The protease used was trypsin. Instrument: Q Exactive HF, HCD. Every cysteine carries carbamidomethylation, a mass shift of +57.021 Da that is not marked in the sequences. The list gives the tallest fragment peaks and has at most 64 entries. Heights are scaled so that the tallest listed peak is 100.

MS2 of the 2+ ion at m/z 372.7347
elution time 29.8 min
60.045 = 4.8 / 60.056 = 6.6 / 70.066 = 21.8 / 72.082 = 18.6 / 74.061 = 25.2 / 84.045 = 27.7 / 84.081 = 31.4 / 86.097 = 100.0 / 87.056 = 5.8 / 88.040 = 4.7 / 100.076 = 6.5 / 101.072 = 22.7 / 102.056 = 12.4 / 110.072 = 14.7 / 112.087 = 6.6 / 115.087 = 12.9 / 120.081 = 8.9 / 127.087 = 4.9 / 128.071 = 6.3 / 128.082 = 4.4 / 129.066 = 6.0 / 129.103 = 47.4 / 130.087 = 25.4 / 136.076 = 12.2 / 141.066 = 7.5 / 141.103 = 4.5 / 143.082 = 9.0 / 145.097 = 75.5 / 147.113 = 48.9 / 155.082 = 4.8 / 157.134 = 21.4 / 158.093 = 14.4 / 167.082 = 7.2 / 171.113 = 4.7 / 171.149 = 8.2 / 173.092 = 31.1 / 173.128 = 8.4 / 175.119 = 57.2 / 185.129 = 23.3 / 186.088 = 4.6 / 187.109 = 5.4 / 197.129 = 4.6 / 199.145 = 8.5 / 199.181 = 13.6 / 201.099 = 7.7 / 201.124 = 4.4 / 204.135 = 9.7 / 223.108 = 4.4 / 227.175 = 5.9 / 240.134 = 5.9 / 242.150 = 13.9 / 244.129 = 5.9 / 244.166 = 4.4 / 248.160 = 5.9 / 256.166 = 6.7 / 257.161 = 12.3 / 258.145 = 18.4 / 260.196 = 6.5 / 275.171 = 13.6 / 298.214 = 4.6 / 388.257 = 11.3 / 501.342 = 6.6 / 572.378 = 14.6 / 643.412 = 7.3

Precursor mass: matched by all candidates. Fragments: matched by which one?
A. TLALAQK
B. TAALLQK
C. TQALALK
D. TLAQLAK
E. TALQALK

Candidate B: TAALLQK. The matched b and y ions number 3 for A, 8 for B, 3 for C, 2 for D and 5 for E.

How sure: 99%
Labelled peaks: 74.061 [a(1)+], 84.045 [imm(Q-NH3)], 84.081 [imm(K-NH3)], 86.097 [imm(L/I)], 101.072 [imm(Q)], 115.087 [AA-CO internal], 129.103 [y(1)-H2O+], 130.087 [y(1)-NH3+], 143.082 [AA internal], 145.097 [a(2)+], 147.113 [y(1)+], 155.082 [b(2)-H2O+], 157.134 [AL-CO internal], 173.092 [b(2)+], 185.129 [AL internal], 199.181 [LL-CO internal], 227.175 [LL internal], 242.150 [LQ internal], 244.129 [b(3)+], 256.166 [AAL internal], 257.161 [y(2)-H2O+], 258.145 [y(2)-NH3+], 275.171 [y(2)+], 298.214 [ALL internal], 388.257 [y(3)+], 501.342 [y(4)+], 572.378 [y(5)+], 643.412 [y(6)+]